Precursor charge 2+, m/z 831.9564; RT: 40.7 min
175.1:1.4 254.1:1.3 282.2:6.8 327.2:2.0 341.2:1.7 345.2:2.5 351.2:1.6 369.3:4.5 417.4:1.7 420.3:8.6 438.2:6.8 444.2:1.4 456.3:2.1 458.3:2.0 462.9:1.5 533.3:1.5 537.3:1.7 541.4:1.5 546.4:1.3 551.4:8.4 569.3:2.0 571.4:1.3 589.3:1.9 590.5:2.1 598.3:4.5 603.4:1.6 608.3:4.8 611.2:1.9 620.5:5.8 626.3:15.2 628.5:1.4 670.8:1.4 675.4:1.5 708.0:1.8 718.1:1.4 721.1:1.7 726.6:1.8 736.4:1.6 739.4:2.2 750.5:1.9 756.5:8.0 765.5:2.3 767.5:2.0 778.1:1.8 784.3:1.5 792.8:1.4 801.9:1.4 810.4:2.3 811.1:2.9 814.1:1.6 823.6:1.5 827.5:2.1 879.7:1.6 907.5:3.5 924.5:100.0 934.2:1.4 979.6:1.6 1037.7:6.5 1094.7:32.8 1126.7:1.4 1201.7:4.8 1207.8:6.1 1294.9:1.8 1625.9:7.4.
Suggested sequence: (pyro)-QAVSSLGLPAPIELER
How sure: 99%
Mods: cyclisation to pyroglutamate on the N-terminus | Chemical formula: C74H123N19O24 | Theoretical neutral mass: 1661.8988 Da | Backbone bonds with an ion: 9 of 15 | Neutral mass: 1661.898 Da | Order not shown by the fragments: Q1-V3, P11-I12, E13-R16
Peak annotations:
546.4,y4+
756.5,y6+
827.5,y7+
924.5,y8+
1037.7,y9+
1094.7,y10+
1207.8,y11+
282.2,b3+
369.3,b4+
456.3,b5+
569.3,b6+
626.3,b7+
810.4,y7-NH3+
438.2,b5-H2O+
551.4,b6-H2O+
608.3,b7-H2O+
598.3,a7+

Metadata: The study cultivates the Antarctic nanohaloarchaeon Candidatus Nanohaloarchaeum antarcticus and shows it depends on the haloarchaeal host Halorubrum lacusprofundi. Proteomics of an enrichment co-culture rich in the nanohaloarchaeon assessed its metabolic pathways and the very large SPEARE protein. Protein from one culture was separated by gel electrophoresis into molecular-weight slices, and each slice was analysed. Experimental condition: run type: fraction series; organism: Candidatus Nanohaloarchaeum antarcticus with Halorubrum lacusprofundi (enrichment co-culture); material: cells (whole cell protein extract); extract: SDS-PAGE gel slice, in-gel trypsin digest; fraction: gel slice 52-95 kDa. The digestion used trypsin. MS used: Orbitrap Fusion Lumos. Low-resolution MS/MS; allow 0.5 m/z on fragment masses.